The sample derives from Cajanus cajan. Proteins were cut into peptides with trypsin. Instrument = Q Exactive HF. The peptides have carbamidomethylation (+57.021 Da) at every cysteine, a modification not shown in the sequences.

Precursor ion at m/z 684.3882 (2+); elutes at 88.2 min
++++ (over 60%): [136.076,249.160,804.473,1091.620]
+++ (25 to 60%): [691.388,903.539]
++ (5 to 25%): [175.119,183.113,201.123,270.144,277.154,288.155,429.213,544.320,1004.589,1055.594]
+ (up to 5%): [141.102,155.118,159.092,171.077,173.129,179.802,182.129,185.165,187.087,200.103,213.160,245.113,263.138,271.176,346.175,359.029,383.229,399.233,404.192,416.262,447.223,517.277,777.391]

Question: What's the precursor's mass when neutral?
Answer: Multiplying (m/z − 1.00728) by 2 gives a neutral mass of 1366.762 Da.

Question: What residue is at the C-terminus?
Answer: R, arginine.

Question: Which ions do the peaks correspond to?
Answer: y1 175.119, y3 416.262, y4 544.320, y5 691.388, y6 804.473, y7 903.539, y8 1004.589, y9 1091.620, b2 277.154, y2-NH3 271.176, y3-NH3 399.233, b3-H2O 346.175, b4-H2O 447.223, a2 249.160, internal LS-CO 173.129, internal LS-H2O 183.113, internal VL-CO 185.165, internal LS 201.123, internal VL 213.160, internal STV-H2O 270.144, internal STV 288.155, internal FQQ 404.192, internal LFQQ 517.277, Y immonium 136.076

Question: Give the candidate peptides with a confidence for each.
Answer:
- YLSTVLFQQIR | 0.99

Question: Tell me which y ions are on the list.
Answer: y1, y3, y4, y5, y6, y7, y8 and y9.

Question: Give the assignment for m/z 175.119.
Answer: Assignment for m/z 175.119: y1, i.e. the last residue (R), charge 1+.